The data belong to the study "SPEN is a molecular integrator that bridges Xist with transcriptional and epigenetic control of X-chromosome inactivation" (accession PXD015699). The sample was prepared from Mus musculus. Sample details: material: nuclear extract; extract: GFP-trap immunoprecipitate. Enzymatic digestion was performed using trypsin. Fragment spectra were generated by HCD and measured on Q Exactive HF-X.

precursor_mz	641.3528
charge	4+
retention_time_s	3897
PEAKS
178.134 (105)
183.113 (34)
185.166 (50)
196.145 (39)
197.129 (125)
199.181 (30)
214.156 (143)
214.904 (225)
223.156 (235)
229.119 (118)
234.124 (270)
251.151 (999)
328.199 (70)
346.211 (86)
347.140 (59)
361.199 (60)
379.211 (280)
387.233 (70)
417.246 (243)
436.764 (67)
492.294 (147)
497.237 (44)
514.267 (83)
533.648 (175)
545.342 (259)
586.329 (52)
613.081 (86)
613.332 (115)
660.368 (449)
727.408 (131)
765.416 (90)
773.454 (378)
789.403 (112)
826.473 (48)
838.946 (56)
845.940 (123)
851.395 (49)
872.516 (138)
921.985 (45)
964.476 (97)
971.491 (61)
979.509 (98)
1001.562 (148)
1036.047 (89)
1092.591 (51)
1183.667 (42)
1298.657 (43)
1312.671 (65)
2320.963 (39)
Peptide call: LHQLLDEDLRQTVEVLDKAQAK
Estimated confidence: confident
Mods: none
Precursor error: +0.3 ppm
Matched intensity: 71%
Bonds covered: 13 of 21
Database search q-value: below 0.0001
Protein match: E3 ubiquitin-protein ligase TRIM8 (Trim8, Q99PJ2)
Species: Mus musculus
Neutral mass: 2561.382 Da
Order taken from the database: D6-D8, L9-V13, Q20-K22
Fragment assignments: y3 +QAK = 346.211, y4 +A = 417.246, y5 +K = 545.342, y6 +D = 660.368, y7 +L = 773.454, y7^2 = 387.233, y8 +V = 872.516, y8^2 = 436.764, y9 +E = 1001.562, y14^3 = 533.648, y17^2 +DED = 979.509, y18^2 +L = 1036.047, y19^2 +L = 1092.591, y21^4 +HQ = 613.081, b2 +LH = 251.151, b3 +Q = 379.211, b4 +L = 492.294, b8 = 964.476, b14^2 = 845.940, y3-H2O = 328.199, y11-H2O = 1183.667, b3-H2O = 361.199, a2 = 223.156, int(LD) = 229.119, int(EDLR) = 514.267, y21^4+i = 613.332